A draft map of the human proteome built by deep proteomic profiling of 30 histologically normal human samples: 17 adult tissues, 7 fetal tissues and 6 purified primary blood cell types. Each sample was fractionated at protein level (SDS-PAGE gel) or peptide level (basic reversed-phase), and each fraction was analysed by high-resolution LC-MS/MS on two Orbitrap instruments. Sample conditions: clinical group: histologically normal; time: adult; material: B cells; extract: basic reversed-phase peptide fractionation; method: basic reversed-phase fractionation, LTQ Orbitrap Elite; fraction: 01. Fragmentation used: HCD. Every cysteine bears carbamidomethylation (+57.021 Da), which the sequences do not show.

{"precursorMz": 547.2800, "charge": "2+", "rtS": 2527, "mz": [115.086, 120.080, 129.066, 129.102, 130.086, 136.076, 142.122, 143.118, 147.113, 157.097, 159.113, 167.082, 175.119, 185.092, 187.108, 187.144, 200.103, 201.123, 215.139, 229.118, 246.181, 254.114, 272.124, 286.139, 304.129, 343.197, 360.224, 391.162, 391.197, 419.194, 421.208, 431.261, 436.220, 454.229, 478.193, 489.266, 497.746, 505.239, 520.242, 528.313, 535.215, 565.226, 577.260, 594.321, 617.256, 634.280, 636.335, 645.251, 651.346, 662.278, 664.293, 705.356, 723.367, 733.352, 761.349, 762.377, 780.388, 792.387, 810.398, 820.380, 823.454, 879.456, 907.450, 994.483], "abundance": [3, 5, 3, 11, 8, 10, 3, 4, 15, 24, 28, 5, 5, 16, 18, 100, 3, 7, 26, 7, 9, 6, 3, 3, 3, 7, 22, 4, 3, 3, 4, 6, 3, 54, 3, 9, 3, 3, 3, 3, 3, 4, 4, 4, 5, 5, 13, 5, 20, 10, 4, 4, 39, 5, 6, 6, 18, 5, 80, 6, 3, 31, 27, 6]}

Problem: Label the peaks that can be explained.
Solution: 147.11 y1; 246.18 y2; 360.22 y3; 489.27 y4; 636.34 y5; 723.37 y6; 810.40 y7; 907.45 y8; 454.23 y8^2+; 994.48 y9; 497.75 y9^2+; 187.11 b2; 129.10 y1-H2O; 130.09 y1-NH3; 343.20 y3-NH3; 705.36 y6-H2O; 792.39 y7-H2O; 159.11 a2; 157.10 internal-SP-CO; 167.08 internal-SP-H2O; 185.09 internal-SP; 254.11 internal-SPS-H2O; 272.12 internal-SPS; 391.16 internal-FEN; 419.19 internal-PSSF; 478.19 internal-SFEN; 662.28 internal-PSSFEN; 120.08 F immonium

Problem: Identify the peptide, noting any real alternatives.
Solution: VSPSSFENVK (high)